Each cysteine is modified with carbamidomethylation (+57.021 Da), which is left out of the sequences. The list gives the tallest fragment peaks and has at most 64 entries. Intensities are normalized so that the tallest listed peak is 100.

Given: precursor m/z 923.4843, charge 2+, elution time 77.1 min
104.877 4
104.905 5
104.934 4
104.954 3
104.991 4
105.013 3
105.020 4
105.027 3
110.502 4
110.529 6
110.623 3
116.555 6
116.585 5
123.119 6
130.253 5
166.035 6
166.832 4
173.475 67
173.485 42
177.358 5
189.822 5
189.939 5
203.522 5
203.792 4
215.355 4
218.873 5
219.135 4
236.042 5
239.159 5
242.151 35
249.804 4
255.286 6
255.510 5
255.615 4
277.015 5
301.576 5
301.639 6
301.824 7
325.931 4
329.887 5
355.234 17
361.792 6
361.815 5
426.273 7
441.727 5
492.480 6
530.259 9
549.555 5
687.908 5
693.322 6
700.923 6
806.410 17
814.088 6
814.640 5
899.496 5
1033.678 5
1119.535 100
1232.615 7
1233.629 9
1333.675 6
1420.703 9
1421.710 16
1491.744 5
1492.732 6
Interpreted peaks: 530.26 (y4), 693.32 (y5 +Y), 806.41 (y6 +L), 1119.54 (y9 +PTD), 1232.62 (y10 +L), 1333.68 (y11 +T), 1420.70 (y12 +S), 1491.74 (y13 +A), 242.15 (b2 +LQ), 355.23 (b3 +L), 426.27 (b4 +A), 1233.63 (y10 iso1)
Candidate sequences:
  LQLASTLPTDLYPEER (99%)
Monoisotopic mass: 1844.9520 Da | From protein: TPR domain protein (DVU_0756, Q72E23) | Protein positions: 90-105 | Order not shown by the fragments: L1-Q2, P8-D10, P13-R16

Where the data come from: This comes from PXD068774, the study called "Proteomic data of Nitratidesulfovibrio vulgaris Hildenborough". Organism: Nitratidesulfovibrio vulgaris str. Hildenborough. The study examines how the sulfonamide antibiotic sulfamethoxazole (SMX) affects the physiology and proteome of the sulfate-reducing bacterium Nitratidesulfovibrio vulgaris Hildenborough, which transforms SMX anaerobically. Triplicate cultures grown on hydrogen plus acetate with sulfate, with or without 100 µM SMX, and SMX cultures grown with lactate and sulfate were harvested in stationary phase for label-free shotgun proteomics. Cell pellets freeze-thaw lysed, deoxycholate, DTT/IAA, in-solution trypsin digestion, BSA spike, C18 ziptip desalting; nanoLC C18 120-min gradient, Orbitrap Fusion positive mode, CID MS2 in ion trap, label-free. Experimental condition: strain: Hildenborough DSM 644; material: whole cell pellet; treatment: no sulfamethoxazole; dose: 0 µM; medium: hydrogen, acetate, sulfate; time: day 31, late stationary phase; extract: tryptic digest of crude extract. Protein digestion was performed with trypsin. Measured on Orbitrap Fusion (HCD).